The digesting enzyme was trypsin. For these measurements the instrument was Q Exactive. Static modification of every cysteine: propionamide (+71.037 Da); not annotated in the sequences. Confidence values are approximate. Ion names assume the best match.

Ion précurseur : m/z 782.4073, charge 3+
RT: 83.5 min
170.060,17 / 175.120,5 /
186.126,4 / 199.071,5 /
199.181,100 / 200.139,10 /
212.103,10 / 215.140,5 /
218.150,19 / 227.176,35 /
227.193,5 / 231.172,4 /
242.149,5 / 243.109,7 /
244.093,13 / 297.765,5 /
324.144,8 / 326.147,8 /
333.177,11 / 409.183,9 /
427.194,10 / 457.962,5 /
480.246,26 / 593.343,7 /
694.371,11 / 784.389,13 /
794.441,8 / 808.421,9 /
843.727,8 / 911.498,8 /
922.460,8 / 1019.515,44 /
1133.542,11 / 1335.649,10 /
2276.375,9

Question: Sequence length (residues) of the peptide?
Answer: Its length is 22 residues.

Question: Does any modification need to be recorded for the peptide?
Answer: Nope.

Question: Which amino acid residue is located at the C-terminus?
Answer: Lysine, written K.

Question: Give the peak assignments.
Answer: 218.15: y2 +AK, 333.18: y3 +D, 480.25: y4 +F, 694.37: y6 +TI, 808.42: y7 +N, 922.46: y8 +N, 1019.52: y9 +P, 1335.65: y12 +AMN, 227.18: b2 +LI, 911.50: b9, 200.14: y2-H2O, 199.18: a2, 212.10: int NP, 215.14: int TI, 243.11: int NQ, 244.09: int GDA, 326.15: int NPN, 427.19: int PNNT

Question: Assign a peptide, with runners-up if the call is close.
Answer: LIGDAAKNQVAMNPNNTIFDAK
Confidence: fairly confident, 90%
Also possible: -

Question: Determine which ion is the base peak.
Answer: That's a2 at m/z 199.181, in other words the first 2 residues (LI), charge 1+, minus CO.

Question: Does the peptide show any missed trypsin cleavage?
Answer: 1 in total, after K7.

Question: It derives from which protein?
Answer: Heat shock 70 kDa protein cognate 4 (A0A8R2A5A3), residues 51 to 72; number of other genes with the same peptide: 1.